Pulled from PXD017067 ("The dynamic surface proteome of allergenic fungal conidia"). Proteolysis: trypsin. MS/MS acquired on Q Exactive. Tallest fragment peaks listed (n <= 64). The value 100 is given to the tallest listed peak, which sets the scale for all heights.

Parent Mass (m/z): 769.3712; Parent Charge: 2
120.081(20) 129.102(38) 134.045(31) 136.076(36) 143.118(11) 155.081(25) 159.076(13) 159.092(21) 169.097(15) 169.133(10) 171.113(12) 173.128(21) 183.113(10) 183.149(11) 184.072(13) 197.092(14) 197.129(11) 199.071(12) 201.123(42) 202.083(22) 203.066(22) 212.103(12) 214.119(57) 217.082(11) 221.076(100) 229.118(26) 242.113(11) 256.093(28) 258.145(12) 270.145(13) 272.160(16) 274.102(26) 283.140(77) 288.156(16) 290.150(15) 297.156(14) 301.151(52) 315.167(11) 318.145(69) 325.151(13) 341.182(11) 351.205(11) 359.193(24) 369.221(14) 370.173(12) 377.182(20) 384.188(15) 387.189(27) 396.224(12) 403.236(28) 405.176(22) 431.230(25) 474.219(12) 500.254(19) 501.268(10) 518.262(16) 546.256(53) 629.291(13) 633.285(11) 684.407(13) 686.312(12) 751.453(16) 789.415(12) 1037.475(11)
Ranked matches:
- VNSISPGYIDTGLSD [0.80]
- none of these [0.20]
Neutral mass: 1536.728 Da
Labelled peaks: 134.045 (y1); 221.076 (y2); 1037.475 (y10); 214.119 (b2); 301.151 (b3); 501.268 (b5); 203.066 (y2-H2O); 474.219 (y5-H2O); 197.092 (b2-NH3); 283.140 (b3-H2O); 396.224 (b4-H2O); 242.113 (int SPG); 256.093 (int DTG-H2O); 258.145 (int GLS); 270.145 (int SIS-H2O); 272.160 (int TGL); 274.102 (int DTG); 288.156 (int SIS); 297.156 (int NSI-H2O); 315.167 (int NSI); 318.145 (int PGY); 359.193 (int TGLS); 387.189 (int IDTG); 405.176 (int SPGY); 431.230 (int PGYI); 546.256 (int PGYID); 136.076 (imm. Y)